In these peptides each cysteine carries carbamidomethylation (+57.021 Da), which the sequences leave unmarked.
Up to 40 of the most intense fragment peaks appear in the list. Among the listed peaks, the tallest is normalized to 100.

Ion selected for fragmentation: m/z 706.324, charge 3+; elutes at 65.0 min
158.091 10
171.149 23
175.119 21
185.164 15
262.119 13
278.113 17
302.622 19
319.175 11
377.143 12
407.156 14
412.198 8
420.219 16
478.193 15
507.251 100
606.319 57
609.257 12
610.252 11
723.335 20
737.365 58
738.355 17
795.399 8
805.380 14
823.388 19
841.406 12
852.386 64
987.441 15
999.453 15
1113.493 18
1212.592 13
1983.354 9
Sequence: QPDTANLTYNFDMVSTSGR (almost certain)
PTMs: none; Intensity explained: 76%; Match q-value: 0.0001; Protein: Cholesterol oxidase (ASPBRDRAFT_204420, A0A1L9URA2); Protein's organism: Aspergillus brasiliensis; Order not fixed by the main ion series: Q1-T8, S17-G18
Explained peaks:
  175.119 y1
  319.175 y3
  420.219 y4
  507.251 y5
  606.319 y6
  737.365 y7
  852.386 y8
  999.453 y9
  1113.493 y10
  841.406 b8
  158.091 y1-17
  609.257 b6-18
  610.252 b6-17
  723.335 b7-17
  823.388 b8-18
  987.441 b9-17
  262.119 int. NF
  278.113 int. YN
  377.143 int. NFD

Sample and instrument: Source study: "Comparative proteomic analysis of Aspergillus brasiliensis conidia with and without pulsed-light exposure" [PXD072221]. Species: Aspergillus brasiliensis CBS 101740. Sample details: strain: CBS 101740; material: conidia; treatment: untreated control; dose: 0 J/cm2. Protein cleavage by trypsin. Acquisition was done on Q Exactive HF.